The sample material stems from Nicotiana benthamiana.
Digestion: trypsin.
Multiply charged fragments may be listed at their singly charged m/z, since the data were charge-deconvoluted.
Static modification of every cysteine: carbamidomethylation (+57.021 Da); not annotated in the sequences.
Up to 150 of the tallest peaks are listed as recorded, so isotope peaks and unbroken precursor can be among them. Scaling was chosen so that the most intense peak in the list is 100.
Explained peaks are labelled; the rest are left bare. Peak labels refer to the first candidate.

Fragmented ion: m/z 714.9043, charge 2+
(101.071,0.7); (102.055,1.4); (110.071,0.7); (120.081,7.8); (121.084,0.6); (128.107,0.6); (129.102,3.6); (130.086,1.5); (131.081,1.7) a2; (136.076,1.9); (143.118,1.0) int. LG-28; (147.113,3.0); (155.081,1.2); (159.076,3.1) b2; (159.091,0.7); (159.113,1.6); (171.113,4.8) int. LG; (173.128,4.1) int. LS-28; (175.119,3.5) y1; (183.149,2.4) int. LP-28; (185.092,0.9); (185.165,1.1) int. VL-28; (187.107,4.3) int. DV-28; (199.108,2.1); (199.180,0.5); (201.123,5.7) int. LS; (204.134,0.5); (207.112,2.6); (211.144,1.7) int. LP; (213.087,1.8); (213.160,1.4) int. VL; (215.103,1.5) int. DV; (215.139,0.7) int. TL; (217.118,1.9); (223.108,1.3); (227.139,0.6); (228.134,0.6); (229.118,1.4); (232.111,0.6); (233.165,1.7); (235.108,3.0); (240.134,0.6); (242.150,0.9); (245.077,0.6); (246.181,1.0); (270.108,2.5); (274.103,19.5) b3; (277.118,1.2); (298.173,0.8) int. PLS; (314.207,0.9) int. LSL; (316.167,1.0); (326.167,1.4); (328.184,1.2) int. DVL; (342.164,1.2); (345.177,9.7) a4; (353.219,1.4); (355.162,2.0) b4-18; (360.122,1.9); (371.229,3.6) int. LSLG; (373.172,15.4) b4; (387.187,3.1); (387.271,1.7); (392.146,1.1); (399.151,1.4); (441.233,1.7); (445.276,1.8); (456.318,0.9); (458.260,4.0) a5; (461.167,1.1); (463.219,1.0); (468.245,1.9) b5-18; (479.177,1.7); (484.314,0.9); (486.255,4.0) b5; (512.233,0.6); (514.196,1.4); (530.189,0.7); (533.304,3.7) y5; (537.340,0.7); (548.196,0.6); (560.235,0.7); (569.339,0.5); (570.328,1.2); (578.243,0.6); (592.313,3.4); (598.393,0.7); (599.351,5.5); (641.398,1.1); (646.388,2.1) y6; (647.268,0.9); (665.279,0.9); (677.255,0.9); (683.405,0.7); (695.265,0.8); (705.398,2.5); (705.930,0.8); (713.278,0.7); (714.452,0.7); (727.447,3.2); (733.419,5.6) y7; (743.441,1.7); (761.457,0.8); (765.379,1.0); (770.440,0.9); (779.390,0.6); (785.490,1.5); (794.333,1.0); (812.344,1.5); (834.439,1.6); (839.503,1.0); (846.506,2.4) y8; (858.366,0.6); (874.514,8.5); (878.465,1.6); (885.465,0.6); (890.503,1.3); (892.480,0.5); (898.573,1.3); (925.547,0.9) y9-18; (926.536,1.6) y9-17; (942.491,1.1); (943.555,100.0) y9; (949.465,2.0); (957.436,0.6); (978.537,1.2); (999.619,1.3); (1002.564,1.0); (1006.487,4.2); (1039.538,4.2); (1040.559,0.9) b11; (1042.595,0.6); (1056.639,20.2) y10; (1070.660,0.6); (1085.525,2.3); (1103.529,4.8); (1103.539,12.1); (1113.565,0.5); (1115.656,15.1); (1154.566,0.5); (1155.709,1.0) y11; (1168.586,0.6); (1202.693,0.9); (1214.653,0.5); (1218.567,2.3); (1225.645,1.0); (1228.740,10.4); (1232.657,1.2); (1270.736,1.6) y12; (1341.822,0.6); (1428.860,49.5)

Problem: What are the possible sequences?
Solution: SADVLPLSLGSTLR, probability 0.99

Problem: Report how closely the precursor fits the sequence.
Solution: theoretical_mz=714.9065; error=-3.0 ppm.

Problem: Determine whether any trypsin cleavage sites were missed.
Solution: Zero.

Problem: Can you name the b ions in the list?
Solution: b2, b3, b4, b5 and b11.

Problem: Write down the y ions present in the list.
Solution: y1, y5, y6, y7, y8, y9, y10, y11 and y12.